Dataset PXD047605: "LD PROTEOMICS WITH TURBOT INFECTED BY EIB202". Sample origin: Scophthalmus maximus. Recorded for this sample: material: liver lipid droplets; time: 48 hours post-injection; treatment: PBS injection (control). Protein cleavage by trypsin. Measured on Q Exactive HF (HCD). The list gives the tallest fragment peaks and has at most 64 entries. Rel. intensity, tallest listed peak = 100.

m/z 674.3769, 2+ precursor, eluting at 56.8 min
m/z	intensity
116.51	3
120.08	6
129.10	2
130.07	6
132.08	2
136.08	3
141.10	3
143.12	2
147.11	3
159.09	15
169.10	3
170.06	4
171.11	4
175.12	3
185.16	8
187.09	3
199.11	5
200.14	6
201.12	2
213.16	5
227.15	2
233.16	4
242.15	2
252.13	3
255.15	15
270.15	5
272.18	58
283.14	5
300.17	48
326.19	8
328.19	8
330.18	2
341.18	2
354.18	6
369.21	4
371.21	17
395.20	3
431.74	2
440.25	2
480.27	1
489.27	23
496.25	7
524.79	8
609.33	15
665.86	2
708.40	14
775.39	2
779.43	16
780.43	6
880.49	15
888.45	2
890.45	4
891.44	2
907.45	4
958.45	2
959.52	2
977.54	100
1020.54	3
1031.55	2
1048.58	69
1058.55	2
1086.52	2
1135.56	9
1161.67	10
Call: WLAPTAVITGYR
Certainty: 0.99
Also possible: none found
Modifications: none
Elemental formula: C64H98N16O16
Precursor mass error: +3.4 ppm
Cleavages seen: 9 of 11
Annotation:
116.51	3	unknown
120.08	6	unknown
129.10	2	unknown
130.07	6	unknown
132.08	2	unknown
136.08	3	immonium Y
141.10	3	internal AP-CO
143.12	2	internal AV-CO
147.11	3	unknown
159.09	15	immonium W
169.10	3	internal AP
170.06	4	unknown
171.11	4	internal AV
175.12	3	y1
185.16	8	internal VI-CO
187.09	3	unknown
199.11	5	internal PT
200.14	6	unknown
201.12	2	unknown
213.16	5	internal VI
227.15	2	unknown
233.16	4	unknown
242.15	2	unknown
252.13	3	internal APT-H2O
255.15	15	unknown
270.15	5	internal APT
272.18	58	a2
283.14	5	unknown
300.17	48	b2
326.19	8	unknown
328.19	8	unknown
330.18	2	unknown
341.18	2	internal APTA
354.18	6	unknown
369.21	4	internal PTAV
371.21	17	b3
395.20	3	y3
431.74	2	y8-H2O 2+
440.25	2	unknown
480.27	1	y9-H2O 2+
489.27	23	y9 2+
496.25	7	y4
524.79	8	y10 2+
609.33	15	y5
665.86	2	precursor-NH3 2+
708.40	14	y6
775.39	2	unknown
779.43	16	unknown
780.43	6	unknown
880.49	15	y8
888.45	2	unknown
890.45	4	unknown
891.44	2	unknown
907.45	4	unknown
958.45	2	unknown
959.52	2	unknown
977.54	100	y9
1020.54	3	unknown
1031.55	2	y10-NH3
1048.58	69	y10
1058.55	2	unknown
1086.52	2	unknown
1135.56	9	unknown
1161.67	10	y11